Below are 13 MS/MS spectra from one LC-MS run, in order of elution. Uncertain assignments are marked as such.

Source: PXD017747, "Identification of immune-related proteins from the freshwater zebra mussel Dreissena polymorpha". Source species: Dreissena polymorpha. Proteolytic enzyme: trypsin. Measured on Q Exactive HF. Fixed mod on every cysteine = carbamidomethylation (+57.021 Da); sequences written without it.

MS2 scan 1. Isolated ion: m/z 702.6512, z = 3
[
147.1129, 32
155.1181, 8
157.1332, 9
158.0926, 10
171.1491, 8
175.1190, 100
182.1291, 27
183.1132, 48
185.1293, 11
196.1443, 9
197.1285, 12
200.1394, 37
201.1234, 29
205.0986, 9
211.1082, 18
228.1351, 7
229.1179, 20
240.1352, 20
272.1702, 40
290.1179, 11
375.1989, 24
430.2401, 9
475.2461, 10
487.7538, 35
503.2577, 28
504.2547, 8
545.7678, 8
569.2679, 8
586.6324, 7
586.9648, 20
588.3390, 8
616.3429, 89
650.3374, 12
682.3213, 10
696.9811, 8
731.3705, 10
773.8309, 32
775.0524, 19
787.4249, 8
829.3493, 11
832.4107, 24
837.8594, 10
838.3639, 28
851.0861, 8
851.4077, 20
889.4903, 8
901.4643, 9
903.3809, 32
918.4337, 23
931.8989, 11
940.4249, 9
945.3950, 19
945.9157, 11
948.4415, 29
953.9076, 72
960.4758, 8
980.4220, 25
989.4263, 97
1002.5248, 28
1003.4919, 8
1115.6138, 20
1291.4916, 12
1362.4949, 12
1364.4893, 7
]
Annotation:
175.12,y1
989.43,y16²⁺
616.34,y5
953.91,y15²⁺
183.11,b2-NH3
200.14,b2
773.83,y12²⁺
903.38,y14²⁺
201.12,int. DL-CO
503.26,y4
182.13,b2-H2O
980.42,y16-H2O²⁺
375.20,y3
832.41,y7
229.12,int. DL
945.40,y15-NH3²⁺
829.35,y13-NH3²⁺
837.86,y13²⁺
158.09,y1-NH3
731.37,y6
960.48,y8
696.98,p-NH3³⁺
Proposed sequence: KATMQFEQCQTDLQAER, carrying a sodium ion in place of a proton (+21.982 Da) at an undetermined site
Match confidence: 90%
Alternatives: none in contention
Protein: Myosin motor domain-containing protein (DPMN_026642, A0A9D4RDQ0)
Residues: 1654-1670
Precursor neutral mass: 2104.932 Da

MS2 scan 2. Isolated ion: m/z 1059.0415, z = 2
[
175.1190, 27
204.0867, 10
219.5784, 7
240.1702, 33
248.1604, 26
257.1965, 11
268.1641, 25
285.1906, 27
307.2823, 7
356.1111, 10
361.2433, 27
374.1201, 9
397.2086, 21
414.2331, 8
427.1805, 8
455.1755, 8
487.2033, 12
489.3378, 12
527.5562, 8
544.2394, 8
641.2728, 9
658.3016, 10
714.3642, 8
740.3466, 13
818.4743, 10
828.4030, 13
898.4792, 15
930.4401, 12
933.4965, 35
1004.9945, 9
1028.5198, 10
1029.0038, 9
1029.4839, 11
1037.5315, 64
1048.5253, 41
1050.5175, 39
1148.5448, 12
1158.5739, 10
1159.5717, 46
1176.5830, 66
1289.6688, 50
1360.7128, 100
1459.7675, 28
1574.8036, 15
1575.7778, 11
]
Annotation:
1360.71,y12
1176.58,y10
1289.67,y11
1048.53,y9
1050.52,p-NH3²⁺
933.50,y8
1459.77,y13
361.24,y3
285.19,b2
248.16,y2
268.16,b2-NH3
397.21,b3-NH3
1574.80,y14
828.40,b7
740.35,b6-NH3
487.20,int. LEED
489.34,y4
257.20,a2
658.30,b5
818.47,y7
1158.57,y10-H2O
374.12,int. EED
641.27,b5-NH3
414.23,b3
Proposed sequence: K(carb)LEEDVAIQDDSNQKLTK
Match confidence: 75%
Alternatives: (carb)-KLEEDVAIQDDSNQKLTK (15%)
Positional isomers that this scan does not fully resolve.
Protein: Myosin motor domain-containing protein (DPMN_026642, A0A9D4RDQ0)
Residues: 875-892
Precursor neutral mass: 2116.068 Da

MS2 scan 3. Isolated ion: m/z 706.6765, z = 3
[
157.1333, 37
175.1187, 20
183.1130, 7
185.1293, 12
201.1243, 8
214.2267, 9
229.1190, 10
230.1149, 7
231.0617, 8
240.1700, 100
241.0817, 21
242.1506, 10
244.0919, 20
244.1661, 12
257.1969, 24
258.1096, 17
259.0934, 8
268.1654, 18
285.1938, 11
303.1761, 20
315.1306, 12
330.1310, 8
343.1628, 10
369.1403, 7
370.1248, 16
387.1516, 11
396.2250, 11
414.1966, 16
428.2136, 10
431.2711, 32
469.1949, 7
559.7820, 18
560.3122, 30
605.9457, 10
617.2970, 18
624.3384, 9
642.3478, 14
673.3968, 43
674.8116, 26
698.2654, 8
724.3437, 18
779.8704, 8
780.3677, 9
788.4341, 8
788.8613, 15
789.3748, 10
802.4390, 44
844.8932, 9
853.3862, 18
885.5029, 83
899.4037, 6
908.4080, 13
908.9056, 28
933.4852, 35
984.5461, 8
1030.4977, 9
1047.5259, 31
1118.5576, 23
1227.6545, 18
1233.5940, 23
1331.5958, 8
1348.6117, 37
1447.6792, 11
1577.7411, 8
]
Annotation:
802.44,y6
673.40,y5
1348.61,y11
933.49,y7
431.27,y3
1047.53,y8
560.31,y4
908.91,y15-NH3²⁺
674.81,y11²⁺
257.20,a2
1118.56,y9
1233.59,y10
241.08,int. EE-H2O
175.12,y1
303.18,y2
724.34,y12²⁺
559.78,y9²⁺
268.17,b2-NH3
617.30,y10²⁺
853.39,y14²⁺
258.11,int. QE
788.86,y13²⁺
396.23,b3-NH3
285.19,b2
387.15,int. QEE
1447.68,y12
242.15,int. LQ
229.12,int. EV
1030.50,y8-NH3
330.13,int. VDD
201.12,int. EV-CO
1331.60,y11-NH3
259.09,int. EE
231.06,int. DD
230.11,int. QE-CO
369.14,int. QEE-H2O
Proposed sequence: K(carb)LQEEVDDANMELEKQR
Match confidence: 80%
Alternatives: (carb)-KLQEEVDDANMELEKQR (10%)
Positional isomers that this scan does not fully resolve.
Protein: Myosin motor domain-containing protein (DPMN_026642, A0A9D4RDQ0)
Residues: 1317-1333
Precursor neutral mass: 2117.008 Da

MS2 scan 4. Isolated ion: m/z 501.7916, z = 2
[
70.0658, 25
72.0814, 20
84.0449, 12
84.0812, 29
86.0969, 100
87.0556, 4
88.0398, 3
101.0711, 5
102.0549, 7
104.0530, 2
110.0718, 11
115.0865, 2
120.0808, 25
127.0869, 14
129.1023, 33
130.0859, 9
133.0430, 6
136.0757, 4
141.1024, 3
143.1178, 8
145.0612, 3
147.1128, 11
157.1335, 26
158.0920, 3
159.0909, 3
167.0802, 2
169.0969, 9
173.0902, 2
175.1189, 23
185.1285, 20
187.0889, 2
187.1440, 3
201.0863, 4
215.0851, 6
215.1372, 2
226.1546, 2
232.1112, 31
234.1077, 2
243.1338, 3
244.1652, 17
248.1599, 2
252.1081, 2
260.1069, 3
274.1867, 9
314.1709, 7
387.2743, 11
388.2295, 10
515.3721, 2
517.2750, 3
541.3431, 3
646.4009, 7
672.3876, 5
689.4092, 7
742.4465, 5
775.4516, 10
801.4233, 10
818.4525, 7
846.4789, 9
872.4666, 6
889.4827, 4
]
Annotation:
86.10,L/I immonium
157.13,a2
175.12,y1
185.13,b2
72.08,V immonium
84.04,E-H2O immonium
387.27,y3
801.42,y6-NH3
274.19,y2
102.05,E immonium
689.41,y5
314.17,b3
818.45,y6
872.47,y7-NH3
672.39,y5-NH3
201.09,int. AE
889.48,y7
158.09,y1-NH3
541.34,y4-NH3
104.05,M immonium
173.09,int. AE-CO
Proposed sequence: LAEMK(carb)LVR
Match confidence: 90%
Alternatives: none in contention
Precursor mass error: -0.5 ppm
Intensity explained: 46%
Bonds covered: 6 of 7
Protein: Myosin ID (DPMN_061933, A0A9D4HHM2)
Residues: 218-225
Precursor neutral mass: 1001.569 Da

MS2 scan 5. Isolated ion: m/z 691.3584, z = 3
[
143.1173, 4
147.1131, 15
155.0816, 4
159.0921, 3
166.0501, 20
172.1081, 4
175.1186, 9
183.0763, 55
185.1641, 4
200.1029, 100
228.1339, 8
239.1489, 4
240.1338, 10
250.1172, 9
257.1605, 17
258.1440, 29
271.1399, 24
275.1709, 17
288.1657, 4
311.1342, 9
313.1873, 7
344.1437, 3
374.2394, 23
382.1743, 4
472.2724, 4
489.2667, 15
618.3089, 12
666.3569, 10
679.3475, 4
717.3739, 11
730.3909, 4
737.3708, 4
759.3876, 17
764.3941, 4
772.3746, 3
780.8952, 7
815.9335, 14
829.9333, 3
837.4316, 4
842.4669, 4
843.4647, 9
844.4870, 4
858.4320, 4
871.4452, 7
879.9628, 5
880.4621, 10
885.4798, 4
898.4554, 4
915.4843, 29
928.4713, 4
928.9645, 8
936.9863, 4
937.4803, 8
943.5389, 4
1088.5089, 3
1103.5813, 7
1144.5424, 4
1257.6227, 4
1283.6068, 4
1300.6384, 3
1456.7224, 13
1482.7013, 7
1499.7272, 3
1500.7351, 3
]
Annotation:
200.10,b2
183.08,b2-NH3
258.14,y2-NH3
271.14,b3
374.24,y3
275.17,y2
257.16,y2-H2O
489.27,y4
147.11,y1
618.31,y5
717.37,y6
228.13,int. VQ
937.48,y16²⁺+i
313.19,int. AQI
780.90,y13²⁺
871.45,y7-NH3
172.11,a2
382.17,b4-NH3
928.47,y16-NH3²⁺
837.43,y14²⁺
679.35,y11-NH3²⁺
936.99,y16²⁺
344.14,int. VED
1088.51,y9-NH3
772.37,y13-NH3²⁺
Proposed sequence: AQAQIADRLGCK(carb)VEDVQK
Match confidence: 65%
Alternatives: none in contention
Precursor neutral mass: 2071.053 Da

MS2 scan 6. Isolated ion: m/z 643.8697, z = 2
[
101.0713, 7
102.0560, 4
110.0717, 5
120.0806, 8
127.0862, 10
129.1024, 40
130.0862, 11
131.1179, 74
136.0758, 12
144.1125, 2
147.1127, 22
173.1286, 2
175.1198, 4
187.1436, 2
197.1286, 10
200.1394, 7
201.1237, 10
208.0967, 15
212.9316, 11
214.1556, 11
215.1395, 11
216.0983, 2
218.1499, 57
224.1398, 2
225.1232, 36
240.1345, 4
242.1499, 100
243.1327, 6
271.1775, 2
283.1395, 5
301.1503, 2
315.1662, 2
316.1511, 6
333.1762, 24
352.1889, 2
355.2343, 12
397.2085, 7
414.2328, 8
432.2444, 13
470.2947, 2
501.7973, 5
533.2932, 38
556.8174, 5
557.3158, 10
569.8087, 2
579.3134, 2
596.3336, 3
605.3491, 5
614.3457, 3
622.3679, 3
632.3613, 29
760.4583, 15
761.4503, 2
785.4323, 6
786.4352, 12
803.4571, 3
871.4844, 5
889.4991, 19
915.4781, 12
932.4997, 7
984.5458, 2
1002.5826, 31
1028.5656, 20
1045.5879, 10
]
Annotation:
242.15,b2
218.15,y2
129.10,y1-H2O
533.29,y5
225.12,b2-NH3
632.36,y6
333.18,y3
147.11,y1
1028.57,y9-NH3
432.24,y4
915.48,y8-NH3
786.44,y7-NH3
355.23,b3
214.16,a2
130.09,y1-NH3
215.14,int. LE-CO
1045.59,y9
201.12,y2-NH3
414.23,y4-H2O
200.14,y2-H2O
932.50,y8
101.07,Q immonium
243.13,int. LE
316.15,y3-NH3
283.14,int. EK(carb)-H2O
102.06,E immonium
803.46,y7
614.35,y6-H2O
224.14,b2-H2O
315.17,y3-H2O
301.15,int. EK(carb)
271.18,int. K(carb)V
Proposed sequence: LQLEK(carb)VTVDAK
Match confidence: 90%
Alternatives: none in contention
Precursor mass error: +0.5 ppm
Intensity explained: 65%
Bonds covered: 9 of 10
Protein: Myosin motor domain-containing protein (DPMN_026642, A0A9D4RDQ0)
Residues: 862-872
Precursor neutral mass: 1285.725 Da

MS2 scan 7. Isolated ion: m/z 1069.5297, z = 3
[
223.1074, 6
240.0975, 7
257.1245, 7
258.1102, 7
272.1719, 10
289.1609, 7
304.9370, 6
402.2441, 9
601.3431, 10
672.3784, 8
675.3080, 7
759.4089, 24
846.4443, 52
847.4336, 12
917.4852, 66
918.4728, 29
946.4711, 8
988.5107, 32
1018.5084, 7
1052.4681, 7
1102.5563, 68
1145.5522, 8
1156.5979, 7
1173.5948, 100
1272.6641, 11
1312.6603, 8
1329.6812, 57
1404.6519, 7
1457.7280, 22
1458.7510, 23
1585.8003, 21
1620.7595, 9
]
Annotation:
1173.59,y13
1102.56,y12
917.49,y10
1329.68,y15
846.44,y9
988.51,y11
759.41,y8
1457.73,y16
1585.80,y17
1272.66,y14
601.34,y6
1620.76,b15
402.24,y4
1312.66,y15-NH3
672.38,y7
240.10,int. QE-H2O
675.31,b6
257.12,int. QQ
258.11,int. QE
Proposed sequence: AQQEFATGVM(ox)KNEAVQQGVANAASSAAQGAVR via the M+1 peak
Match confidence: 90%
Alternatives: none in contention
Intensity explained: 79%
Bonds covered: 14 of 31
Protein: Secretory carrier-associated membrane protein (DPMN_110234, A0A9D4KBR6)
Residues: 299-330
Precursor neutral mass: 3205.567 Da (M+1 peak)

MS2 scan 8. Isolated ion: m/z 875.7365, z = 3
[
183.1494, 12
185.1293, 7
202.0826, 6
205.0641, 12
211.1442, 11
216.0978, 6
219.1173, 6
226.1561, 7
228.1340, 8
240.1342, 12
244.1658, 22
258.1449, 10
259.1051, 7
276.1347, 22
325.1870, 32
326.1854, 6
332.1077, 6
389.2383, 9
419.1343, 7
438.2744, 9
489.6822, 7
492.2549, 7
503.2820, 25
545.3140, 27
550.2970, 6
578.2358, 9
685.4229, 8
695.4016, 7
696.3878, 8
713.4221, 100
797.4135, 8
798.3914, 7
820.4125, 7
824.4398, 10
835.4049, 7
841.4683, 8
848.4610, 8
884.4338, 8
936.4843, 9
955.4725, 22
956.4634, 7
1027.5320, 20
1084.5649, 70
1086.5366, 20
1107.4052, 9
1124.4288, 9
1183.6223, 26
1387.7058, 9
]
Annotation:
713.42,y6
1084.56,y10
325.19,int. PLN
1183.62,y11
503.28,y4
276.13,b2
1027.53,y9
205.06,int. GM(ox)
183.15,int. PL-CO
211.14,int. PL
824.44,y7-NH3
258.14,y2-H2O
389.24,y3
578.24,b5
1124.43,b10
1387.71,y13
1107.41,b10-NH3
841.47,y7
228.13,int. LN
696.39,y6-NH3
259.11,b2-NH3
695.40,y6-H2O
419.13,int. GCNS
202.08,int. NS
216.10,int. SQ
Proposed sequence: FQNGMGCNSQLGM(ox)VGGEQPLNLEK via the M+1 peak
Match confidence: 85%
Alternatives: none in contention
Intensity explained: 66%
Bonds covered: 11 of 23
Protein: Metalloendopeptidase (DPMN_132826, A0A9D4FVU7)
Residues: 181-204
Precursor neutral mass: 2624.188 Da (M+1 peak)

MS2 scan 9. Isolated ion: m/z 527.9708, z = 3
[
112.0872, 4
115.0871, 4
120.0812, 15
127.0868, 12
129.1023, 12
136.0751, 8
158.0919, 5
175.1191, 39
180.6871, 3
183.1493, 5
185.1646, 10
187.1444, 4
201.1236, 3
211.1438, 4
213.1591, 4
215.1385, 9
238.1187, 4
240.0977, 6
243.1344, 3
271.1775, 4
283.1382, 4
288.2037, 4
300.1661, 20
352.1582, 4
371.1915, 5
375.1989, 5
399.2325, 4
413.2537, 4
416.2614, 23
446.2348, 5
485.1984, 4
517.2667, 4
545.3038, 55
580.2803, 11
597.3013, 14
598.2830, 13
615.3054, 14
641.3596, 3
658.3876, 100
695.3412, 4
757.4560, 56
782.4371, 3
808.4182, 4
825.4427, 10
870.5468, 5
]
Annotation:
658.39,y5
757.46,y6
545.30,y4
175.12,y1
416.26,y3
300.17,b3
597.30,b6-H2O
615.31,b6
598.28,b6-NH3
825.44,b8
185.16,int. LV-CO
215.14,int. LE-CO
183.15,int. PL-CO
870.55,y7
158.09,y1-NH3
371.19,int. LEQ
399.23,y3-NH3
808.42,b8-NH3
271.18,y2-NH3
211.14,int. PL
413.25,b4
695.34,b7-NH3
112.09,R-NH3 immonium
283.14,b3-NH3
288.20,y2
213.16,int. LV
641.36,y5-NH3
243.13,int. LE
Proposed sequence: (carb)-AGKIDSPLVLEQLR
Match confidence: 45%
Alternatives: AGK(carb)IDSPLVLEQLR (40%)
Positional isomers that this scan does not fully resolve.
Protein: Myosin motor domain-containing protein (DPMN_026642, A0A9D4RDQ0)
Residues: 580-593
Precursor neutral mass: 1580.891 Da

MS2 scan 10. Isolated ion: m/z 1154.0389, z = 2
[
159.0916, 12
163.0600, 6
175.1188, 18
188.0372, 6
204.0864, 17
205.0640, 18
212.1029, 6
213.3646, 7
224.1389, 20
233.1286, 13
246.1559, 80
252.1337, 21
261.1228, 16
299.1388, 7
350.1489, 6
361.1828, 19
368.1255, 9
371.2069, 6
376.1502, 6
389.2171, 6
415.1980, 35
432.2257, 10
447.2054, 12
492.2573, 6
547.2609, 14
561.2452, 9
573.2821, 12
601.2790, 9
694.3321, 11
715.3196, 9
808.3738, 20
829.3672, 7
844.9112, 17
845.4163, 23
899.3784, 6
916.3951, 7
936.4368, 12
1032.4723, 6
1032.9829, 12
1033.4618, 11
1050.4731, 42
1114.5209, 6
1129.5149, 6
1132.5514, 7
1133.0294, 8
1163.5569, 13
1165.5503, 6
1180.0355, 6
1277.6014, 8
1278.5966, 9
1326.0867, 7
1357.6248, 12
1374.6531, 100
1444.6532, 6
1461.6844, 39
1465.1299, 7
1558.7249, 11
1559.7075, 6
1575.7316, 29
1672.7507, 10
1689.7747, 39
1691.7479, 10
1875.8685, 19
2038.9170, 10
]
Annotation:
1374.65,y11
246.16,y2
1050.47,y8
1689.77,y14
1461.68,y12
415.20,b3-NH3
1575.73,y13
252.13,b2-NH3
808.37,y6
361.18,y3
1875.87,y15
175.12,y1
261.12,int. PY
547.26,y4
233.13,int. PY-CO
1163.56,y9
159.09,W immonium
936.44,y7
1357.62,y11-NH3
447.21,int. PYW
573.28,y9-H2O²⁺
694.33,y5
432.23,b3
1672.75,y14-NH3
2038.92,y16
715.32,b5-NH3
561.25,int. PYWN
1278.60,y10+i
601.28,b4-NH3
1277.60,y10
829.37,b6-NH3
916.40,b7-NH3
350.15,int. YW
1032.47,y8-H2O
212.10,int. PN
1444.65,y12-NH3
Proposed sequence: K(carb)PYWNNSPNINQNFWDAR
Match confidence: 75%
Alternatives: (carb)-KPYWNNSPNINQNFWDAR (15%)
Positional isomers that this scan does not fully resolve.
Protein: GH16 domain-containing protein (DPMN_188878, A0A9D4DRI8)
Residues: 432-449
Precursor neutral mass: 2306.063 Da

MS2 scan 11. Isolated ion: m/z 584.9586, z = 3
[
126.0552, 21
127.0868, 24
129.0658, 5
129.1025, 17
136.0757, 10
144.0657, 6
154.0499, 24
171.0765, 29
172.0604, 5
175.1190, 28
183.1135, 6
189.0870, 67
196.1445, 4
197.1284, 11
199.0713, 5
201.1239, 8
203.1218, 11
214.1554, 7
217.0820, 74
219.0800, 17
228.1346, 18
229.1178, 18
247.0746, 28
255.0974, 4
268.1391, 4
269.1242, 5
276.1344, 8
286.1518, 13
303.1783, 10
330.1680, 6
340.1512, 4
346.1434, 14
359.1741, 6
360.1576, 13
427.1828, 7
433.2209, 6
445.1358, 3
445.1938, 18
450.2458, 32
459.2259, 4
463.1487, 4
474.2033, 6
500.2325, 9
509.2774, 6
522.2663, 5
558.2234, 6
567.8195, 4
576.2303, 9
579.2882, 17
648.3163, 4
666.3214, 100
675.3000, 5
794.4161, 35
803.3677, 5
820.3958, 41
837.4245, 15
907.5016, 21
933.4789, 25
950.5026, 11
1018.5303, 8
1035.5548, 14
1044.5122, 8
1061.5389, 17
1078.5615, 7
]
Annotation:
666.32,y5
217.08,b2
189.09,a2
820.40,y6-NH3
450.25,y3
247.07,int. DM
175.12,y1
933.48,y7-NH3
445.19,b4
228.13,int. VQ
229.12,int. ID
1061.54,y8-NH3
579.29,y4
219.08,int. DM-CO
837.42,y6
346.14,int. DMV
286.15,y2-NH3
360.16,int. IDM
950.50,y7
303.18,y2
576.23,b5
276.13,int. FQ
201.12,int. ID-CO
1078.56,y8
427.18,b4-H2O
558.22,b5-H2O
433.22,y3-NH3
474.20,int. DMVQ
330.17,b3
359.17,int. MVQ
803.37,b7
675.30,b6
199.07,b2-H2O
648.32,y5-H2O
459.23,int. IDMV
Proposed sequence: SEIDMVQIK(carb)SEFQR
Match confidence: 90%
Alternatives: none in contention
Precursor mass error: +1.6 ppm
Intensity explained: 68%
Bonds covered: 12 of 13
Protein: Annexin (DPMN_055249, A0A9D4HQH4)
Residues: 277-290
Precursor neutral mass: 1751.854 Da

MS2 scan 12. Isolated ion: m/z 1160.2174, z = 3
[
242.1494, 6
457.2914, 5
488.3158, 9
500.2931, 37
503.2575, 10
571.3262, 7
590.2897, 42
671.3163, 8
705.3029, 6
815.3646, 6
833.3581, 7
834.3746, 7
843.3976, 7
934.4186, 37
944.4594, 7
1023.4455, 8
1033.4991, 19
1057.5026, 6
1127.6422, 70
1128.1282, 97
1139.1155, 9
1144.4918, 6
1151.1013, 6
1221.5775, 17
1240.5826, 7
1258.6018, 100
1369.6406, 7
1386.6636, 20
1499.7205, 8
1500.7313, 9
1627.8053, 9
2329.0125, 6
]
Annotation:
1258.60,y13
590.29,y6
934.42,y10
1386.66,y14
1033.50,y11
503.26,y5
1627.81,y17
1500.73,y15+i
1499.72,y15
1369.64,y14-NH3
1240.58,y13-H2O
1144.49,b11
705.30,y7
815.36,b8
242.15,int. IQ
Proposed sequence: AGNENSELLESPVMASGYGAIQPQVTGADSPGSSR via the M+2 peak
Match confidence: 85%
Alternatives: none in contention
Intensity explained: 48%
Bonds covered: 11 of 34
Protein: Uncharacterized protein (DPMN_127760, A0A9D4JZ33)
Residues: 266-300
Precursor neutral mass: 3477.630 Da (M+2 peak)

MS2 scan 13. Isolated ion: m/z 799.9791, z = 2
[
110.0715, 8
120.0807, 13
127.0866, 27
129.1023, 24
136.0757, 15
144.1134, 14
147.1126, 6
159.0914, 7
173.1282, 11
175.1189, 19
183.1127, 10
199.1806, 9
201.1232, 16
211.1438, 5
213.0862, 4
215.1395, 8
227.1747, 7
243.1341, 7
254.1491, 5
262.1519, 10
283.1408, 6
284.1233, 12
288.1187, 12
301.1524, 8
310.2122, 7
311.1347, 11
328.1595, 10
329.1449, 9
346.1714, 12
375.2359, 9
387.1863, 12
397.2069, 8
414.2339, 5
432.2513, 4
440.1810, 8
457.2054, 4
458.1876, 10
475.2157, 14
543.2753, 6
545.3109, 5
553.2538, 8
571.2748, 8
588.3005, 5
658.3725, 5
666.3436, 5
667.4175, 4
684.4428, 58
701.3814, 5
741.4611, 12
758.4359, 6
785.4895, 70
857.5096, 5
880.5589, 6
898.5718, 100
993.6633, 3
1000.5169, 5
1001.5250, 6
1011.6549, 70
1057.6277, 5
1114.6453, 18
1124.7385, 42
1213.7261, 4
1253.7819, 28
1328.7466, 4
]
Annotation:
898.57,y8
785.49,y7
1011.65,y9
684.44,y6
1124.74,y10
1253.78,y11
175.12,y1
201.12,int. IS
475.22,b4
346.17,b3
173.13,int. IS-CO
183.11,int. IS-H2O
328.16,b3-H2O
262.15,y2
458.19,b4-NH3
199.18,int. LL-CO
375.24,y3
329.14,b3-NH3
571.27,b5-NH3
215.14,int. LT
301.15,int. K(carb)E
243.13,int. EL
310.21,int. PIV
227.17,int. LL
880.56,y8-H2O
283.14,int. K(carb)E-H2O
588.30,b5
211.14,int. PI
414.23,int. K(carb)EL
701.38,b6
457.21,b4-H2O
667.42,y6-NH3
Proposed sequence: SSK(carb)ELLLTPIVISR
Match confidence: 75%
Alternatives: (carb)-SSKELLLTPIVISR (10%)
Positional isomers that this scan does not fully resolve.
Protein: Actin-related protein 2/3 complex subunit 4 (DPMN_120424, A0A9D4GJS2)
Residues: 42-55
Precursor neutral mass: 1597.944 Da